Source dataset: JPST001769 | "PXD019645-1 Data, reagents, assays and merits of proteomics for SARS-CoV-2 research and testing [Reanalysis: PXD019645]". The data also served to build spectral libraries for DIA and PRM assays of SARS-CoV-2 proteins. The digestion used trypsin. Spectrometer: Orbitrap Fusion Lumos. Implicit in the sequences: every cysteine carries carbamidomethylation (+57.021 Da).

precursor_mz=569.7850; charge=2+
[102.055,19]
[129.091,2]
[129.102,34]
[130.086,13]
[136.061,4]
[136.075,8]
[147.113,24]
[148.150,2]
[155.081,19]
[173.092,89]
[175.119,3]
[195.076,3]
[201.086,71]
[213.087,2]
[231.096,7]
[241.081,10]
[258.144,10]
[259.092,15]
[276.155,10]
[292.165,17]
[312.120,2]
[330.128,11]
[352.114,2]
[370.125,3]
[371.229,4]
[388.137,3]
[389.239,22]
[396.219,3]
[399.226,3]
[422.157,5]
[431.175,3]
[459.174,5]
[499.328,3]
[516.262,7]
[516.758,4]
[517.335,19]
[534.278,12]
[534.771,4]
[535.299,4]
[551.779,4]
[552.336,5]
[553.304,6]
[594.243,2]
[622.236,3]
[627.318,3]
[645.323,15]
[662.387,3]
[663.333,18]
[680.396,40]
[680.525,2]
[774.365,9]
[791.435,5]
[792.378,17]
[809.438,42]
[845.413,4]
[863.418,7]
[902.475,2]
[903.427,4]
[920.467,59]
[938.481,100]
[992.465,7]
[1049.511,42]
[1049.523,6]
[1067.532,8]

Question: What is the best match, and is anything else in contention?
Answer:
  AEEEYKLEK: 0.99

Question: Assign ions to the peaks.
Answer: y1 at 147.113 | y2 at 276.155 | y3 at 389.239 | y4 at 517.335 | y5 at 680.396 | y6 at 809.438 | y7 at 938.481 | y8 at 1067.532 | b2 at 201.086 | b3 at 330.128 | b4 at 459.174 | b5 at 622.236 | b7 at 863.418 | b8 at 992.465 | y1-H2O at 129.102 | y1-NH3 at 130.086 | y2-H2O at 258.144 | y3-H2O at 371.229 | y4-H2O at 499.328 | y5-H2O at 662.387 | y6-H2O at 791.435 | y6-H2O++ at 396.219 | y7-H2O at 920.467 | y8-H2O at 1049.511 | b3-H2O at 312.120 | b7-H2O at 845.413 | a2 at 173.092 | a4 at 431.175 | a5 at 594.243 | int. EE-CO at 231.096 | int. EE-H2O at 241.081 | int. EE at 259.092 | int. YK at 292.165 | int. EEE-H2O at 370.125 | int. EEE at 388.137 | int. EEY at 422.157 | imm. E at 102.055 | imm. Y at 136.075

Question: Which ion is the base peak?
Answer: The annotation at m/z 938.481 is y7, which stands for the last 7 residues (EEYKLEK), charge 1+.